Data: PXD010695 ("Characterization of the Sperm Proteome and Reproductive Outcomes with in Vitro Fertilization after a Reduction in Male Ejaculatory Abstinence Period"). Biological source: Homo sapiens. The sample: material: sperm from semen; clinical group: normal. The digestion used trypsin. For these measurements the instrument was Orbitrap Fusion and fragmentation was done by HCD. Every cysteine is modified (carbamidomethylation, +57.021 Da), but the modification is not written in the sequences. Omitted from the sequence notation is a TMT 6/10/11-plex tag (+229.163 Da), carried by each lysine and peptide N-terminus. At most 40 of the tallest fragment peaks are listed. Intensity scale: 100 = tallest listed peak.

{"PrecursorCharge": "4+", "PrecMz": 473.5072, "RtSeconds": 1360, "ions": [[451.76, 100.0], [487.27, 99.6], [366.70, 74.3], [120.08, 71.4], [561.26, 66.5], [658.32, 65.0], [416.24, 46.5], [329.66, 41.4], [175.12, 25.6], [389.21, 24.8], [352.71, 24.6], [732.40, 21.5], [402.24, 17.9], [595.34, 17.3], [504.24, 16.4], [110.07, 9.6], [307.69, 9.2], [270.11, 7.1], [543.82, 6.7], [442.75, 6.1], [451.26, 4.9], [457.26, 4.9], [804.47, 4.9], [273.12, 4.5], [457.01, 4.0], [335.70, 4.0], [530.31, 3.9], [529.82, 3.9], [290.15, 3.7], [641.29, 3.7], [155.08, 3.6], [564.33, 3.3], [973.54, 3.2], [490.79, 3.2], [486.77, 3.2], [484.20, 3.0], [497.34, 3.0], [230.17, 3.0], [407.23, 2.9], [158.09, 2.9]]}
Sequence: HLDHVAALFPGDVDR
Confidence in the match: near certain
Alternative assignments: nothing close
Modifications: only the fixed ones | Chemical formula: C82[13C]4H132N23[15N]O24 | Calculated mass: 1889.9951 Da | Matched intensity: 89% | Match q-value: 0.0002 | Observed mass: 1890.000 Da | Order not shown by the fragments: H1-D3
Fragment ions: 451.76 (b6^2) | 487.27 (b7^2) | 366.70 (b4^2) | 120.08 (immonium F) | 561.26 (y5) | 658.32 (y6) | 416.24 (b5^2) | 329.66 (y6^2) | 175.12 (y1) | 389.21 (y3) | 732.40 (b4) | 595.34 (b3) | 504.24 (y4) | 110.07 (immonium H) | 270.11 (internal PGD) | 543.82 (b8^2) | 442.75 (b6-H2O^2) | 273.12 (y2-NH3) | 290.15 (y2) | 641.29 (y6-NH3) | 155.08 (internal PG) | 973.54 (b7) | 484.20 (internal PGDVD) | 230.17 (cleaved tag) | 407.23 (b5-H2O^2) | 158.09 (y1-NH3)